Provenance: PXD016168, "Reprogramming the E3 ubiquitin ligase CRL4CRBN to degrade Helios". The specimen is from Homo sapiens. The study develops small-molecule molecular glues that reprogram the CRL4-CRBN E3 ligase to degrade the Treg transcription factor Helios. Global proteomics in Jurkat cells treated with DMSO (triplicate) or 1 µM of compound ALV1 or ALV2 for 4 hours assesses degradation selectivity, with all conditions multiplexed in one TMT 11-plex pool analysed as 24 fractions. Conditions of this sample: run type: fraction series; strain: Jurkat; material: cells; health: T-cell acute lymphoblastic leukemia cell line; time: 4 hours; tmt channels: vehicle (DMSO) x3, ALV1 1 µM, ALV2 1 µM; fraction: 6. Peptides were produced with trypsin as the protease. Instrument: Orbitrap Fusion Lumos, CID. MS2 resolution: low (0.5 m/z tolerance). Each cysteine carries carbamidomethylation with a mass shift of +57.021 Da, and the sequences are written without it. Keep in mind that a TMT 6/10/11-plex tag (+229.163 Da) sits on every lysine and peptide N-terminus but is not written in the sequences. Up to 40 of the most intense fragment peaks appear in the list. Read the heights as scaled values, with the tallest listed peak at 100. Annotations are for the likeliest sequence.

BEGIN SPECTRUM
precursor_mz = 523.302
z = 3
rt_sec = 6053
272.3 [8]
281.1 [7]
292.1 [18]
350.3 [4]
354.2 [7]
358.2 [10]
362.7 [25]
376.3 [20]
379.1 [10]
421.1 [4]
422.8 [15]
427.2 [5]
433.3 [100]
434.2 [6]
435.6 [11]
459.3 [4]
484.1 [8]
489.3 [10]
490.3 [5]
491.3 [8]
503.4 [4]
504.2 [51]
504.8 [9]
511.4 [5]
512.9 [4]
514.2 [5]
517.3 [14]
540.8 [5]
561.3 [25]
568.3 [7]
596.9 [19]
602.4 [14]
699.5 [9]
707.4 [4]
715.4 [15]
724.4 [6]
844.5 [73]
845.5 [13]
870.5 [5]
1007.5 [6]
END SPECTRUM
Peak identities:
* 281.1 = y(3)^2
* 358.2 = b(4)^2 or y(1)-H2O
* 362.7 = y(4)^2
* 376.3 = y(1)
* 422.8 = b(5)^2
* 427.2 = y(5)^2
* 433.3 = y(2)
* 434.2 = y(2) iso1
* 484.1 = y(6)^2
* 504.2 = b(6)^2
* 517.3 = precursor-H2O^3
* 561.3 = y(3)
* 568.3 = b(7)^2
* 596.9 = b(8)^2
* 602.4 = b(3)
* 707.4 = y(4)-NH3
* 715.4 = b(4)
* 724.4 = y(4)
* 844.5 = b(5)
* 845.5 = b(5) iso1
* 1007.5 = b(6)
Top candidate: LCVLEYQGK
Probability correct: 99%
Runners-up: none
Modifications: only the fixed ones | Elemental formula: C65[13C]8H120N14[15N]2O19S | Monoisotopic mass: 1566.8845 Da | Explained intensity: 76% | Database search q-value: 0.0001 | Protein match: Phosphatidylinositol 4,5-bisphosphate 3-kinase catalytic subunit alpha isoform (PIK3CA, P42336) | Taxon: Homo sapiens | Observed mass: 1566.884 Da